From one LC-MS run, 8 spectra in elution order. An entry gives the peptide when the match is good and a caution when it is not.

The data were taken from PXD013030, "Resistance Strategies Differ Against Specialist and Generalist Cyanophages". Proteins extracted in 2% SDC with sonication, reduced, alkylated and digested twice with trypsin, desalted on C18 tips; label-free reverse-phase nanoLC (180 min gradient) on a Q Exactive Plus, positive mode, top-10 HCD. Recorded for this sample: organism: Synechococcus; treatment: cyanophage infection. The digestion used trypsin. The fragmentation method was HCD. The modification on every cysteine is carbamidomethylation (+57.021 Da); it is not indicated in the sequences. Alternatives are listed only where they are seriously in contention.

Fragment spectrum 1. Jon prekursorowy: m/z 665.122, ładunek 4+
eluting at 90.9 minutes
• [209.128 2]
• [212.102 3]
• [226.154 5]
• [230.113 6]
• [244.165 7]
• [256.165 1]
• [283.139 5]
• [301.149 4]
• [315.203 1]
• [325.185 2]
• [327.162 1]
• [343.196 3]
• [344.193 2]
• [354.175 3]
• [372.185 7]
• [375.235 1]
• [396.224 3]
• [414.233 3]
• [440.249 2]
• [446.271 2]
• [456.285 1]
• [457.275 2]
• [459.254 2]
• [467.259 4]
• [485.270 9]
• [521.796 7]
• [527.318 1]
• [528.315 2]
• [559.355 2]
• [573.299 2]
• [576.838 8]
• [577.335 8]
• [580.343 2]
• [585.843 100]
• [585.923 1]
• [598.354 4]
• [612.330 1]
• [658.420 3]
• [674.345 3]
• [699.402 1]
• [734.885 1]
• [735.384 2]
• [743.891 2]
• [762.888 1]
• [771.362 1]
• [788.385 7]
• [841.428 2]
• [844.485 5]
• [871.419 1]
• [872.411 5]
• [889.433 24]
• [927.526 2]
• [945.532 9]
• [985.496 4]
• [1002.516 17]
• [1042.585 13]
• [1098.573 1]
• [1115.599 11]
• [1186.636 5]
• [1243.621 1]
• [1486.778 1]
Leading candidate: no confident match

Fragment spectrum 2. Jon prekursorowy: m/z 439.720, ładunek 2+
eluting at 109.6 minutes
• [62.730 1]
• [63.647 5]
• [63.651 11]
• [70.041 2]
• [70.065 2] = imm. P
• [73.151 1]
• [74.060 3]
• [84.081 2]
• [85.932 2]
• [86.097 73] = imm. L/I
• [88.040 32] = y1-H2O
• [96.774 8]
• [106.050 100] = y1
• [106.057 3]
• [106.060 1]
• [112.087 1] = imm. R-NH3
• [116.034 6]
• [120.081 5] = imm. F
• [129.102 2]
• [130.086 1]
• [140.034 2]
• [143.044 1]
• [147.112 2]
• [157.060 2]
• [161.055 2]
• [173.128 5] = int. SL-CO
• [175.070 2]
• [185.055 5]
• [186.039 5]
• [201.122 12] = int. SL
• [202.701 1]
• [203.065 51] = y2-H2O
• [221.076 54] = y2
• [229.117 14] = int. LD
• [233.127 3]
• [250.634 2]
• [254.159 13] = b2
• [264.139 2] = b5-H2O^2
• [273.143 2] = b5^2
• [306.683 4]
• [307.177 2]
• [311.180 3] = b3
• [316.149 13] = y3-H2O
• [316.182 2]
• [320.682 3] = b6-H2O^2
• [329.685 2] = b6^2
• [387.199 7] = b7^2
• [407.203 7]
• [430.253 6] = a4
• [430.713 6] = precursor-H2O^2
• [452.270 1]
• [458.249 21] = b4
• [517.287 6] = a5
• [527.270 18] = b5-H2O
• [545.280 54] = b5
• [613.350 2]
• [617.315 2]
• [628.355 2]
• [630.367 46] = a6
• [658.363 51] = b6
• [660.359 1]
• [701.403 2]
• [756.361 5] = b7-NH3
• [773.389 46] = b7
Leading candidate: RPGFSLDS (85%); else anything else (15%)
Elemental formula: C38H59N11O13
Backbone bonds with an ion: 6 of 7
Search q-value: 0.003

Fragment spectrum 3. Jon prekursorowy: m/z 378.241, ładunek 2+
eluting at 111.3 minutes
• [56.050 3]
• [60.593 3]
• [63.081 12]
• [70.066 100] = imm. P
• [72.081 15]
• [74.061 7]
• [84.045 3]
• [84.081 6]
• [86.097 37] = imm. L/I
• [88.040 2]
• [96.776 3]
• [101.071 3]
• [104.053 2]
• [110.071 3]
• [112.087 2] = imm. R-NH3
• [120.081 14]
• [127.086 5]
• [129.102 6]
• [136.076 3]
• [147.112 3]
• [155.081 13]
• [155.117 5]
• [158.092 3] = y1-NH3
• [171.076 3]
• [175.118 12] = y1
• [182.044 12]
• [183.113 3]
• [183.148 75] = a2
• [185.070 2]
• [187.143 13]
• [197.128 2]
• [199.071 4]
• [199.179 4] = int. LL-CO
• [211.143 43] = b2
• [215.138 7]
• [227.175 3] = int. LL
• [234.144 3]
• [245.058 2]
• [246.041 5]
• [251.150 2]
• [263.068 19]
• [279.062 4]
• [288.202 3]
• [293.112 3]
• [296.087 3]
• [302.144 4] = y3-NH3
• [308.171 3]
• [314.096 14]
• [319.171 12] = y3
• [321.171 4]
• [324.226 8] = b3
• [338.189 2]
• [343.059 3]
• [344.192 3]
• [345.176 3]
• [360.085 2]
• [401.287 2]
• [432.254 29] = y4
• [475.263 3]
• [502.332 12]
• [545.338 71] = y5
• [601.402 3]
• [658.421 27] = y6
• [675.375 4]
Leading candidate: PLLLSGR (80%); else anything else (20%)

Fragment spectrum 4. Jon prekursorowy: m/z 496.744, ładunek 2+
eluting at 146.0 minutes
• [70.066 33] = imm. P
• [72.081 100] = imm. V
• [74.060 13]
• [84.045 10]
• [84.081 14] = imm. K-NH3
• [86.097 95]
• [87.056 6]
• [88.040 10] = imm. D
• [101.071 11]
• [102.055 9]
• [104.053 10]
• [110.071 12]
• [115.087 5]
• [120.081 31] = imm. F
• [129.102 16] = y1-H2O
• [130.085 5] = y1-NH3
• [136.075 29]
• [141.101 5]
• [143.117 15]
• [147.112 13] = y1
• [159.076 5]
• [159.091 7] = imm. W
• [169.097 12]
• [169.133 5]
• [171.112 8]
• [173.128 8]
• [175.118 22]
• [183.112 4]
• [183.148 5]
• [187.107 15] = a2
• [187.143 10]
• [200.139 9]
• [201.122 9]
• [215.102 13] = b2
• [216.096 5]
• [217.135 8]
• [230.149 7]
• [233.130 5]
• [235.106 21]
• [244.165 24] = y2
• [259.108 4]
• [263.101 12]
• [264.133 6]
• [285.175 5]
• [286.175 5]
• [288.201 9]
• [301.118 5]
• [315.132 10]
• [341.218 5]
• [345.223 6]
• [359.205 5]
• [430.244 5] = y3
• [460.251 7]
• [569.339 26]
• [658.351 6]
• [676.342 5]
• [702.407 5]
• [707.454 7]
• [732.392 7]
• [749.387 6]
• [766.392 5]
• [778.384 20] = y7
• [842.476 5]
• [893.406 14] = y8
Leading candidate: VDGGSFWPK (80%); else anything else (20%)

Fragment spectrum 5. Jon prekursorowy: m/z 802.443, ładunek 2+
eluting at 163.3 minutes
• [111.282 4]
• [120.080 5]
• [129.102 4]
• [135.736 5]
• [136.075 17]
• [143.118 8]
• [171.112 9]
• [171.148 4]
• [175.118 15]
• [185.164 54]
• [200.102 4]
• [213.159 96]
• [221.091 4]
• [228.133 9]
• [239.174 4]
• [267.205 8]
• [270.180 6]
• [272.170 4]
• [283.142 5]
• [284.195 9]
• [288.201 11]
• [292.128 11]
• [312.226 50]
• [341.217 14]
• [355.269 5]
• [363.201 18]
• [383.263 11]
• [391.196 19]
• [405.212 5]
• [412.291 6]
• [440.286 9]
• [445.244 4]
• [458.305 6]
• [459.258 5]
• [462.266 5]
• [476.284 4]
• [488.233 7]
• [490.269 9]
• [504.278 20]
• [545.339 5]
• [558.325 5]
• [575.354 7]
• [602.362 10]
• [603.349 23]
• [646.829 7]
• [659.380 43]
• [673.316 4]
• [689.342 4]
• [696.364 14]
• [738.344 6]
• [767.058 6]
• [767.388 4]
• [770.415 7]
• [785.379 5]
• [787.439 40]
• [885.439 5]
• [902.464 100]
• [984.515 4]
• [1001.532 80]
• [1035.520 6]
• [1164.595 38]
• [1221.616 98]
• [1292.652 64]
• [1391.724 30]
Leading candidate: no peptide assigned

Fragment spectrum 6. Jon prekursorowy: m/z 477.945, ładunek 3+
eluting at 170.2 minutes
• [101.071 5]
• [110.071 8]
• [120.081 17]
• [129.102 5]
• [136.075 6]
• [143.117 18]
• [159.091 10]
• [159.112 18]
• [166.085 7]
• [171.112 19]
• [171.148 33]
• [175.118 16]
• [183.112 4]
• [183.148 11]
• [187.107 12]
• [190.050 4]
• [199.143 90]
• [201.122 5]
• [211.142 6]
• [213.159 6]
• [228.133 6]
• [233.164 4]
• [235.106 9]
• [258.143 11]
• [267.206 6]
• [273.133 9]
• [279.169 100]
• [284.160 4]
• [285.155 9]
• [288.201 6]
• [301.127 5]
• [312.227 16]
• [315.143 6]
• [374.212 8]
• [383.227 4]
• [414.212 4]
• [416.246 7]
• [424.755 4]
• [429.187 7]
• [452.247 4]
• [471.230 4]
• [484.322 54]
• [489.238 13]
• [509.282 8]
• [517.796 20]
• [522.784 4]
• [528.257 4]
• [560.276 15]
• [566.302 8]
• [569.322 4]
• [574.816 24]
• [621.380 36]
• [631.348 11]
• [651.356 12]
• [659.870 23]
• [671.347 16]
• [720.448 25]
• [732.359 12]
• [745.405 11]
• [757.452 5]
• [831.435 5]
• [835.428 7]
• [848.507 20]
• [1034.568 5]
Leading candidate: no reliable match

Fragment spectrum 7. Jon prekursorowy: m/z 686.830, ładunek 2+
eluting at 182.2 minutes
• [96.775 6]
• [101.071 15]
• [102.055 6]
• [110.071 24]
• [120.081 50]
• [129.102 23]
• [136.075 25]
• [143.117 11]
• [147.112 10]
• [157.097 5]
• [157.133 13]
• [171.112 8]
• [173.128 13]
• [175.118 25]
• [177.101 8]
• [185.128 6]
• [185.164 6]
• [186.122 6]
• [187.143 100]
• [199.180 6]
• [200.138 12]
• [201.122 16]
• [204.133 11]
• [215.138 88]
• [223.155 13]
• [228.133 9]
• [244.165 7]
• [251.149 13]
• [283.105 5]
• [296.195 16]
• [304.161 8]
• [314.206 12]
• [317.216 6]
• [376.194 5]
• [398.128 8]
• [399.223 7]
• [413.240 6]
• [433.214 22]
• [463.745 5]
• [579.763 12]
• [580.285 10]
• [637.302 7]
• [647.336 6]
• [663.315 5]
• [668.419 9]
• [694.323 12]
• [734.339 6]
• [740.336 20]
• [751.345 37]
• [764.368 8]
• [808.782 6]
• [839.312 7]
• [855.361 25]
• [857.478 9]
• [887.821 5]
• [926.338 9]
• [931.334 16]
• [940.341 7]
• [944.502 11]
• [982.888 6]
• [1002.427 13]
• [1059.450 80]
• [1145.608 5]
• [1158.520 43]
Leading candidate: unknown

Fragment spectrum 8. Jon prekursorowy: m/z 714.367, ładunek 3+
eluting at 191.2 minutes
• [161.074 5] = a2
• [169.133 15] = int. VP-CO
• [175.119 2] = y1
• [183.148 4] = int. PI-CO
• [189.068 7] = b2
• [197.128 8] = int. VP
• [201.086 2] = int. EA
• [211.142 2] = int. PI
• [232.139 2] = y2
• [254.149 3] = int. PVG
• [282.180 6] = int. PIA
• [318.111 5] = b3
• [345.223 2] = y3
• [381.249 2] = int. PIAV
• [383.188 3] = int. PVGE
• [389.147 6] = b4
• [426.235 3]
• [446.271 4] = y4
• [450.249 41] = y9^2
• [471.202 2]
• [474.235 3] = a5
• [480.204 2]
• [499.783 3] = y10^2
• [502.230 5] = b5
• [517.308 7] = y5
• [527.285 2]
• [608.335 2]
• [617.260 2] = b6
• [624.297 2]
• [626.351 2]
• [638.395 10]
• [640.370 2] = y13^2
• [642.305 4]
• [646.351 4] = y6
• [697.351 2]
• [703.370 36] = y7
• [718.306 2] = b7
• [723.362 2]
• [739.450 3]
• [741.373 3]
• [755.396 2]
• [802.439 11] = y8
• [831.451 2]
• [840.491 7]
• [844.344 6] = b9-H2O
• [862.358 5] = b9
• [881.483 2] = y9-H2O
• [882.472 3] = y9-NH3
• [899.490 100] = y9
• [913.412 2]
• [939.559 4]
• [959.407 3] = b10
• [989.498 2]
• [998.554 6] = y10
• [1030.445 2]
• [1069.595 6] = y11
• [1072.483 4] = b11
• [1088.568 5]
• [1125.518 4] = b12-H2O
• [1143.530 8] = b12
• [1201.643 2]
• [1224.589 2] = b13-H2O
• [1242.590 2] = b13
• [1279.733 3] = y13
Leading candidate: GMEALDTGSPIAVPVGEATLGR (99%)
Elemental formula: C91H153N25O32S
Backbone bonds with an ion: 19 of 21
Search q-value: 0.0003